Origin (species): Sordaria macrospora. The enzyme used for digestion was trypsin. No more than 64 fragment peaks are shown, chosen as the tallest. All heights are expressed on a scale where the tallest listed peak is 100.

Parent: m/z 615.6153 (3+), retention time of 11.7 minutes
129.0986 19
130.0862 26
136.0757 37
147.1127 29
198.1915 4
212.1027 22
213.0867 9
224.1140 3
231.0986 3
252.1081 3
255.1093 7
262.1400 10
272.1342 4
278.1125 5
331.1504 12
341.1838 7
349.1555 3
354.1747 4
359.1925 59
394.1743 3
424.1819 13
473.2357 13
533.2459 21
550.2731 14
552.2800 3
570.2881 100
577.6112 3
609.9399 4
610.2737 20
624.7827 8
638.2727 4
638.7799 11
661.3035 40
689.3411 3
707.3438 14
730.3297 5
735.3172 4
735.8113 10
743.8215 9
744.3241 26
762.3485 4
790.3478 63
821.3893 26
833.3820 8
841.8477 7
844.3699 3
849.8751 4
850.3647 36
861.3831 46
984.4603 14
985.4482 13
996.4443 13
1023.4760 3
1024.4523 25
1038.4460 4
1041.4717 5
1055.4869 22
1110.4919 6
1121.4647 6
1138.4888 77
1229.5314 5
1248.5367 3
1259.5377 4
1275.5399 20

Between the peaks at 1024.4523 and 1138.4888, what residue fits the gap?
Observed 114.0365, residue mass 114.0429, matched to asparagine (N).

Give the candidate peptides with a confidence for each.
DRFNQEAYNHPNPDK
Confidence: near certain
Other candidates: none close

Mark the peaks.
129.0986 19 ?
130.0862 26 y1-17
136.0757 37 imm(Y)
147.1127 29 y1
198.1915 4 ?
212.1027 22 int PN
213.0867 9 int PD
224.1140 3 int NH-28
231.0986 3 ?
252.1081 3 int NH
255.1093 7 b2-17
262.1400 10 y2
272.1342 4 b2
278.1125 5 int YN
331.1504 12 b5^2+
341.1838 7 y3-18
349.1555 3 ?
354.1747 4 y6^2+
359.1925 59 y3
394.1743 3 ?
424.1819 13 int PNPD
473.2357 13 y4
533.2459 21 b4
550.2731 14 ?
552.2800 3 y5-18
570.2881 100 y5
577.6112 3 ?
609.9399 4 parent-17^3+
610.2737 20 ?
624.7827 8 ?
638.2727 4 b10^2+
638.7799 11 ?
661.3035 40 b5
689.3411 3 y6-18
707.3438 14 y6
730.3297 5 ?
735.3172 4 b12-17^2+
735.8113 10 ?
743.8215 9 b12^2+
744.3241 26 ?
762.3485 4 a6
790.3478 63 b6
821.3893 26 y7
833.3820 8 ?
841.8477 7 ?
844.3699 3 b7-17
849.8751 4 b14^2+
850.3647 36 ?
861.3831 46 b7
984.4603 14 y8
985.4482 13 ?
996.4443 13 ?
1023.4760 3 ?
1024.4523 25 b8
1038.4460 4 y9-17
1041.4717 5 ?
1055.4869 22 y9
1110.4919 6 a9
1121.4647 6 b9-17
1138.4888 77 b9
1229.5314 5 ?
1248.5367 3 ?
1259.5377 4 ?
1275.5399 20 b10

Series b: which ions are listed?
b2, b4, b5, b6, b7, b8, b9, b10, b12 and b14.

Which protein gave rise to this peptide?
Polyketide synthase protein (SMACR_07685, A0A8S8ZY07), residues 73 to 87.